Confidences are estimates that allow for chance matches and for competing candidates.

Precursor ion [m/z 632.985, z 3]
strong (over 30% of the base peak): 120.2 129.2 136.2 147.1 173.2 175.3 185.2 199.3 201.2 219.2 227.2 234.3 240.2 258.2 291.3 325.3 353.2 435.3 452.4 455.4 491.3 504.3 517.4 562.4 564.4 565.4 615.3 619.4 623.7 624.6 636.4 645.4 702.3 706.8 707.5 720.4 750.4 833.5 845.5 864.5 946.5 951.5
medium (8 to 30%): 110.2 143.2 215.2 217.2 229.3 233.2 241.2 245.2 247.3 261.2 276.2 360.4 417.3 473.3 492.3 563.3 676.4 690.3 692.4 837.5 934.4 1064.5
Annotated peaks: 147.1 -> y1; 234.3 -> y2; 452.4 -> y3; 565.4 -> y4; 636.4 -> y5; 750.4 -> y6; 864.5 -> y7; 951.5 -> y8; 1064.5 -> y9; 276.2 -> b2; 504.3 -> b4; 619.4 -> b5; 720.4 -> b6; 833.5 -> b7; 417.3 -> b7 2+; 946.5 -> b8; 517.4 -> b9 2+; 129.2 -> y1-H2O; 217.2 -> y2-NH3; 258.2 -> b2-H2O; 702.3 -> b6-H2O; 120.2 -> a1; 692.4 -> a6
Peptide call: M(+15.99)KDIDTLISNNALW(+31.99)SK
Est. probability: 90%
Modified residues: oxidation on M1 and dioxidation on W14
Intensity explained: 41%
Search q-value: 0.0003
Measured neutral mass: 1895.933 Da
Order not fixed by the main ion series: M1-K2, D3-I4

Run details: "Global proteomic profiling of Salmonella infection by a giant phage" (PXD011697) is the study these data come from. Sample details: organism: Salmonella enterica serovar Typhimurium; material: cells; medium: M9CA medium with glucose. Digestion enzyme: trypsin. Source instrument: Orbitrap Fusion Lumos. MS2 resolution: low (0.5 m/z tolerance).